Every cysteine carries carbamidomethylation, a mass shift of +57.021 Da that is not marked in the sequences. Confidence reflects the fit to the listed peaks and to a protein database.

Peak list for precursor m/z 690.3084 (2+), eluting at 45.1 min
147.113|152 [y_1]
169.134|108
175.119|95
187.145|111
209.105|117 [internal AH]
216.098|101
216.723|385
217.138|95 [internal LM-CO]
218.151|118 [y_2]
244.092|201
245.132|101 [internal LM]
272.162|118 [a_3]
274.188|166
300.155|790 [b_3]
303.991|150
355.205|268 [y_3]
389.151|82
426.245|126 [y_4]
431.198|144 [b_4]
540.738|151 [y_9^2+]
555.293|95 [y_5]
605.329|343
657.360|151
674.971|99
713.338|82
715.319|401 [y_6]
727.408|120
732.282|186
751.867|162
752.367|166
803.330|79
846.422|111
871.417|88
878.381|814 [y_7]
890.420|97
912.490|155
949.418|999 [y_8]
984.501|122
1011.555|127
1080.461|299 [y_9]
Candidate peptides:
1. ADLMAYCEAHAK [99%]
Elemental formula: C58H90N16O19S2
Theoretical neutral mass: 1378.6010 Da
Protein match: Guanine nucleotide-binding protein G(I)/G(S)/G(O) subunit gamma-2 (GNG2, P63212)
Residues: 35-46
Taxon: Bos taurus
Order taken from the database: A1-L3

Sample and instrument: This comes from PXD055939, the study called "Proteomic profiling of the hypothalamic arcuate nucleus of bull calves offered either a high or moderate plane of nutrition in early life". Derived from Bos taurus. Conditions of this sample: material: hypothalamic arcuate nucleus. For digestion, trypsin was used. Fragmentation was carried out by HCD, with Q Exactive HF as the instrument.